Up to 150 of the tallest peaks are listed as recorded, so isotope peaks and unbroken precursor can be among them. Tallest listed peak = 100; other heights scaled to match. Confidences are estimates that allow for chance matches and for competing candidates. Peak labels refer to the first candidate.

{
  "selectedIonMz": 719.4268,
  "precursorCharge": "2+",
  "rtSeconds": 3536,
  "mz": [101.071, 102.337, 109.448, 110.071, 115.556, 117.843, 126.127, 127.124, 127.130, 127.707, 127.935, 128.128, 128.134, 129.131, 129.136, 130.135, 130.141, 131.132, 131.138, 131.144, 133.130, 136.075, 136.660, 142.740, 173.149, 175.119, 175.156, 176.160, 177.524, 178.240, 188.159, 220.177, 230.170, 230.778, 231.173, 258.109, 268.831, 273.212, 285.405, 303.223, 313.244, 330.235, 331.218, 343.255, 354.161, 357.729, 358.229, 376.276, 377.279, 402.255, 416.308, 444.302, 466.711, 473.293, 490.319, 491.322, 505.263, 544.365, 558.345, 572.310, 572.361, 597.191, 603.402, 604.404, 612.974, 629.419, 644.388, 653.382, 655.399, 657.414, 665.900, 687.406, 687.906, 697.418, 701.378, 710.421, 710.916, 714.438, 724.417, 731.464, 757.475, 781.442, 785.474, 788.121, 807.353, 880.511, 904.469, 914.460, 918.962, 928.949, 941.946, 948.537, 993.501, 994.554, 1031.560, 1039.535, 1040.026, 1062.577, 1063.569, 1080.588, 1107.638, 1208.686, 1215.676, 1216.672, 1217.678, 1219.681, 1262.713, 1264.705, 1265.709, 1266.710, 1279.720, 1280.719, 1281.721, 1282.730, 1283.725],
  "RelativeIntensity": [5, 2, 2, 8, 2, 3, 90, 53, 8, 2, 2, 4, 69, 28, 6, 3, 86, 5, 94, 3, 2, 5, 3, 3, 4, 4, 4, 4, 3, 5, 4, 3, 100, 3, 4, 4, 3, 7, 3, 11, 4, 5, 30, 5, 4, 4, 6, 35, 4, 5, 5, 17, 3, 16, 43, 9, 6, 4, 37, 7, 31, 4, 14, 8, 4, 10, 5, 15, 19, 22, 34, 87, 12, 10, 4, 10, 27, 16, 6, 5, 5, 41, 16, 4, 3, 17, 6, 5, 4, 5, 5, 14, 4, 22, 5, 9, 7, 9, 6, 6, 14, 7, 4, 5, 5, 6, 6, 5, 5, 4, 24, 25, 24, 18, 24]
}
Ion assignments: 376.28 y1; 490.32 y2; 653.38 y3; 724.42 y4; 781.44 y5; 880.51 y6; 994.55 y7; 1107.64 y8; 331.22 b1; 444.30 b2; 558.35 b3; 657.41 b4; 714.44 b5; 785.47 b6; 948.54 b7; 1062.58 b8; 473.29 y2-17; 303.22 a1; 416.31 a2; 629.42 a4; 757.48 a6; 710.42 precursor-18^2; 710.92 precursor-17^2; 136.08 imm(Y); 230.17 whole tag; 126.13 reporter; 127.12 reporter; 127.13 reporter; 128.13 reporter; 128.13 reporter; 129.13 reporter; 129.14 reporter; 130.14 reporter; 130.14 reporter; 131.13 reporter; 131.14 reporter; 131.14 reporter; 231.17 whole tag isotope; 377.28 y1 isotope; 491.32 y2 isotope
Putative peptide: (tmt)-TLNVGAYNK(tmt) (high)
PTMs: a TMT 6/10/11-plex tag on the N-terminus and a TMT 6/10/11-plex tag on K9
Mass error: -0.2 ppm
Share of listed intensity explained: 62%
Cleavages seen: 8 of 8
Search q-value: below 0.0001
From protein: Palmitoyl-protein thioesterase 1 (PPT1, A0ABI8AIZ6)
Position in protein: 166-174
Organism: Felis catus
Observed mass: 1436.839 Da
Order not shown by the fragments: none

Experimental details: The biological material was derived from Felis catus. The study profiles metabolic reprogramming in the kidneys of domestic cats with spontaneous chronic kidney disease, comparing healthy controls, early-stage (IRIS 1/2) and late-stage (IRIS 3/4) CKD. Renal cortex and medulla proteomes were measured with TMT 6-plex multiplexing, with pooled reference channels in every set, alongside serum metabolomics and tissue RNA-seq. Recorded for this sample: material: kidney cortex. Digest: trypsin. Acquired on Orbitrap Fusion Lumos.